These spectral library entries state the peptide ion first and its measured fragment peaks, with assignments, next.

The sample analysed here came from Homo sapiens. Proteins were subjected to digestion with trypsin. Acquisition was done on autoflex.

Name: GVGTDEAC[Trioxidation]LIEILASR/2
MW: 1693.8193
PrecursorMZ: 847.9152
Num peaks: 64
193.092 147
333.184 217 y3
383.263 95
385.161 172
436.215 164
439.222 154
446.262 144
446.275 225 y4
448.261 189
458.256 111
483.270 102
485.304 119
501.102 104
522.184 107
530.254 101
559.355 505 y5
562.795 94
590.322 94
612.256 91 b7-H2O
630.267 265 b7
666.281 116
672.321 91
673.310 330
674.324 115
688.390 427 y6
699.274 102
707.827 105
719.362 154
742.341 101
750.613 82
751.352 95
752.854 148
760.465 93
763.479 107
782.264 318
784.290 99
785.935 134
794.325 84
801.484 999 y7
806.344 138
806.999 114
837.324 105
839.448 85
841.016 109
849.925 150
850.026 112
850.150 122
850.408 85
861.953 205
866.331 87
866.345 85 a9
894.344 217 b9
899.491 89
908.351 98
914.553 80 y8
979.385 164
1053.609 81
1068.564 128
1136.467 93 b11
1164.410 93
1169.670 102
1238.504 81
1380.664 99 y12
1398.646 96
ID confidence: fairly high